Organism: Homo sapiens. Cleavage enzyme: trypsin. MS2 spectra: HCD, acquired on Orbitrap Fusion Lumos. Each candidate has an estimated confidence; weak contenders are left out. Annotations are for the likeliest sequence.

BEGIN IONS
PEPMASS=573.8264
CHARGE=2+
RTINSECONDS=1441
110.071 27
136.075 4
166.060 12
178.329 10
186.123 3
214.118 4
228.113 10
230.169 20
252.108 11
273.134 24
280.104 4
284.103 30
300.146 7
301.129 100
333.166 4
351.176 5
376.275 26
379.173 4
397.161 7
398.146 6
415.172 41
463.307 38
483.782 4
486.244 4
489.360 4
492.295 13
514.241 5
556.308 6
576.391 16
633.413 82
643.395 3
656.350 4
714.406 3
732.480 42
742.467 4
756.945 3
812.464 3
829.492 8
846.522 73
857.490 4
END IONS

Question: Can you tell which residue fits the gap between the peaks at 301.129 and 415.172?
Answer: Gap 114.043: asparagine (N), residue mass 114.043.

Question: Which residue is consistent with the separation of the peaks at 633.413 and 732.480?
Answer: The spacing comes out at 99.067. That corresponds to valine (V), residue mass 99.068.

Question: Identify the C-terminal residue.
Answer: Lysine, symbol K.

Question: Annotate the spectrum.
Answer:
| m/z | ion |
|---|---|
| 376.275 | y1 +K[+229.1629] |
| 463.307 | y2 +S |
| 576.391 | y3 +L |
| 633.413 | y4 +G |
| 732.480 | y5 +V |
| 846.522 | y6 +N |
| 492.295 | y7^2 +H |
| 301.129 | b2 +YH |
| 415.172 | b3 +N |
| 514.241 | b4 +V |
| 829.492 | y6-17 |
| 483.782 | y7-17^2 |
| 397.161 | b3-18 |
| 398.146 | b3-17 |
| 273.134 | a2 |
| 486.244 | a4 |
| 186.123 | internal NV-28 |
| 214.118 | internal NV |
| 252.108 | internal HN |
| 351.176 | internal HNV |
| 110.071 | immonium H |
| 136.075 | immonium Y |
| 230.169 | whole tag |

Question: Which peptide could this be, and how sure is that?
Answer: YHNVGLSK[+229.1629]
ID confidence: 0.99